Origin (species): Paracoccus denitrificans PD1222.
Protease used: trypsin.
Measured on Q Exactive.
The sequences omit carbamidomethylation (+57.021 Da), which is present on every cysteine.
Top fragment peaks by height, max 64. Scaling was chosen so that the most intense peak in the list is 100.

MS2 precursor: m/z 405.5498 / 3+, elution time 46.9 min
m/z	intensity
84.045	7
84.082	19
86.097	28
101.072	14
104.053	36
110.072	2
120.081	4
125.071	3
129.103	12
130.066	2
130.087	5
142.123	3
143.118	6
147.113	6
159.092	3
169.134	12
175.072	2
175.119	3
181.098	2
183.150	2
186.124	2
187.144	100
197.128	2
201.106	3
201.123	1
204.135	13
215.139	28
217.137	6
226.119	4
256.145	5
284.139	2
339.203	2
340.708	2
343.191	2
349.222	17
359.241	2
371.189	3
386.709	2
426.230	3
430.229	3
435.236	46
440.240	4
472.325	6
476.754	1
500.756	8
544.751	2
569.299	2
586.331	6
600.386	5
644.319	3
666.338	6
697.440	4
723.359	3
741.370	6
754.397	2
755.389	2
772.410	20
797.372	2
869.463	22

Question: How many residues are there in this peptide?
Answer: A total of 10 residues.

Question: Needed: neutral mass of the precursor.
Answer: The calculation (m/z − 1.00728) × 3 returns 1213.628 Da.

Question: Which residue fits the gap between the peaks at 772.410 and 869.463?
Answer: A gap of 97.053 fits proline (P), residue mass 97.053.

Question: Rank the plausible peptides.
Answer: TLMPWRPEGK (prob. 99%)

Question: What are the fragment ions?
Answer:
147.11 → y1+
204.14 → y2+
430.23 → y4+
586.33 → y5+
772.41 → y6+
386.71 → y6++
869.46 → y7+
435.24 → y7++
500.76 → y8++
215.14 → b2+
129.10 → y1-H2O+
130.09 → y1-NH3+
186.12 → y2-H2O+
569.30 → y5-NH3+
754.40 → y6-H2O+
755.39 → y6-NH3+
426.23 → y7-H2O++
197.13 → b2-H2O+
187.14 → a2+
256.15 → PW-CO internal
284.14 → PW internal
343.19 → WR internal
440.24 → PWR internal
666.34 → PWRPE internal
723.36 → PWRPEG internal
84.05 → immonium E-H2O
84.08 → immonium K-NH3
86.10 → immonium L/I
104.05 → immonium M
159.09 → immonium W